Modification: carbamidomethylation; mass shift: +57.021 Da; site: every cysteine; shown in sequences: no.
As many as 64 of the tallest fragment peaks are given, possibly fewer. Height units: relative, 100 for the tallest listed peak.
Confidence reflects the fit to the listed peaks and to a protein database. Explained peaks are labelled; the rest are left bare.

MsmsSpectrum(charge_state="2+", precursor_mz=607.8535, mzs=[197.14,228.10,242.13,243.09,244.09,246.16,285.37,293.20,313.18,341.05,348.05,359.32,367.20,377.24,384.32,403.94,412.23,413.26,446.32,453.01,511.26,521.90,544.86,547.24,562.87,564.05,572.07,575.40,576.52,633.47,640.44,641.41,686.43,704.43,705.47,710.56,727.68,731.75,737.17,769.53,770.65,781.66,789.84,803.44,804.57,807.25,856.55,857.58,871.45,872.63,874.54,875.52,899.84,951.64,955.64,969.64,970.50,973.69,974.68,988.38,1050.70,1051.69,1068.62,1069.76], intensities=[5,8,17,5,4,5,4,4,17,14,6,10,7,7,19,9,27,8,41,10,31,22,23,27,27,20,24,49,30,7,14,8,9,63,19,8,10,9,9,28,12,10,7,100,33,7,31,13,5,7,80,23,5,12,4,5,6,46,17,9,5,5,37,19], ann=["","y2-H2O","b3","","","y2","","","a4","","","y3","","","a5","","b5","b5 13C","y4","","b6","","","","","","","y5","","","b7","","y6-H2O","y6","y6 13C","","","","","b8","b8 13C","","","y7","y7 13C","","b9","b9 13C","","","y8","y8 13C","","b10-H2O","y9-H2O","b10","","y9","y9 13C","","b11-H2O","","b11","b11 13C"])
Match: GAIVAVEESIVK [99%]
Molecular formula: C54H95N13O18
Calculated mass: 1213.6918 Da
Explained intensity: 69%
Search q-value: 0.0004
Neutral mass: 1213.692 Da

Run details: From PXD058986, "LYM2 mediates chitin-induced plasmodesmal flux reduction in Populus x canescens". Source organism: Populus tremula x Populus alba. Conditions of this sample: strain: INRA 717-1B4; material: leaf; extract: chitin bead affinity pull-down, SDS-PAGE gel slice in-gel tryptic digest. The proteins underwent trypsin digestion. Instrument of acquisition: LTQ Orbitrap Velos. Fragment masses are of low resolution, good to about 0.5 m/z.